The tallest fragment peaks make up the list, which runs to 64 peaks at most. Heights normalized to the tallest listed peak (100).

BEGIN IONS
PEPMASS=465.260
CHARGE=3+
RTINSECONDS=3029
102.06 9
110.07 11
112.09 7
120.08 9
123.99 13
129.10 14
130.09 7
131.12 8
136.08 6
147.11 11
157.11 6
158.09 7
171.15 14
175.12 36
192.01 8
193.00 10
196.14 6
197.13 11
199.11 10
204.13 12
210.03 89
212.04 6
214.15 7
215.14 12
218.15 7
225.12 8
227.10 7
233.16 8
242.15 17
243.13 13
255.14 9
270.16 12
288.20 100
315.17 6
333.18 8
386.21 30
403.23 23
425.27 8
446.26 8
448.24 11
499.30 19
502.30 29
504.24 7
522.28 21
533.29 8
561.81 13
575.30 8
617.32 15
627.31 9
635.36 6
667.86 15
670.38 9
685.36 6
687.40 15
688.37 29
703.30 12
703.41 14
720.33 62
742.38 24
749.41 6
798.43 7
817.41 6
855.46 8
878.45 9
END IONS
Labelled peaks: 175.12 is y1 +R; 386.21 is y4 +GGP; 499.30 is y5 +L; 685.36 is y7 +GE; 742.38 is y8 +G; 855.46 is y9 +I; 157.11 is b2++ +RR; 270.16 is b4++ +PE; 448.24 is b8++; 533.29 is b10++ +LG; 561.81 is b11++ +G; 158.09 is y1-NH3; 255.14 is y2-NH3; 522.28 is b4-NH3; 635.36 is b5-NH3; 749.41 is b7-NH3; 878.45 is b8-NH3; 102.06 is imm E; 112.09 is imm R-NH3
Candidate sequences:
1. RRPEIGGELGGPR	0.99
PTMs: none; Molecular formula: C58H100N22O18; Theoretical neutral mass: 1392.7586 Da; Explained intensity: 26%; Backbone bonds with an ion: 9 of 12; From protein: Sodium/calcium exchanger 1 (Slc8a1, P70414); Protein's organism: Mus musculus; Order not fixed by the main ion series: P3-E4, G7-E8

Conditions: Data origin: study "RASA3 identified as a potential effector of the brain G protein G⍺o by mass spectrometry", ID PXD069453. Species: Mus musculus. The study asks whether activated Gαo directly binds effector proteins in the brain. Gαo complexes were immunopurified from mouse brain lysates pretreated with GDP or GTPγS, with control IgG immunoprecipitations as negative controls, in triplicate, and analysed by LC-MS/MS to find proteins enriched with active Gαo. Proteolysis was carried out with trypsin. Recorded on Q Exactive Plus.